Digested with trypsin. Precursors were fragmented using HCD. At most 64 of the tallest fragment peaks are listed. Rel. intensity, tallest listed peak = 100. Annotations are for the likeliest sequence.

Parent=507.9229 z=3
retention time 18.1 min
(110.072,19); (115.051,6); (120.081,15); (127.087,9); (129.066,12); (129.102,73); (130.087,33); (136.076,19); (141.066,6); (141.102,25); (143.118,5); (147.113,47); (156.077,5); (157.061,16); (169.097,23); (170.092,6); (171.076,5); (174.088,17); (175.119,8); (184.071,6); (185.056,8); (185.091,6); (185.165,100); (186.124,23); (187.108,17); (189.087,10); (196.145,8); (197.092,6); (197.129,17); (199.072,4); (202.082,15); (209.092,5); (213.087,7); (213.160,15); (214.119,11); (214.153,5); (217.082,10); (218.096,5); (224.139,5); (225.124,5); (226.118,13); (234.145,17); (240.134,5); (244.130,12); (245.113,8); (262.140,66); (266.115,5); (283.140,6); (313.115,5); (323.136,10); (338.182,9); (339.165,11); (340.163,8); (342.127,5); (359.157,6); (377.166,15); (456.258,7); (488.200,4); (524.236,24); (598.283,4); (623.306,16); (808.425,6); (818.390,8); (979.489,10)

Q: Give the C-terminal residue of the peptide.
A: K, that is, lysine.

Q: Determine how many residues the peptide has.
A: 13 amino acid residues.

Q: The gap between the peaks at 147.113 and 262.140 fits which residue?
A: The separation is 115.027, consistent with aspartate (D) at residue mass 115.027.

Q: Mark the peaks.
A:
  147.113 y1 +K
  262.140 y2 +D
  377.166 y3 +D
  189.087 y3(2+)
  524.236 y4 +F
  623.306 y5 +V
  808.425 y6 +K[Carbamidomethyl]
  979.489 y8 +GN
  598.283 y10(2+) +SE
  213.160 b2 +IV
  129.102 y1-18
  130.087 y1-17
  244.130 y2-18
  245.113 y2-17
  359.157 y3-18
  185.165 a2
  174.088 int NS-28
  184.071 int NS-18
  186.124 int VN-28
  199.072 int SE-18
  202.082 int NS
  214.119 int VN
  217.082 int SE
  456.258 int GNK[Carbamidomethyl]V
  120.081 F immonium

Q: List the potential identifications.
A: IVNSEGNK[Carbamidomethyl]VFDDK (fairly confident)

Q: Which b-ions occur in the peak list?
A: b2.

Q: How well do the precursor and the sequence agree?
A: Since the calculated m/z is 507.9230, the error works out to -0.1 ppm.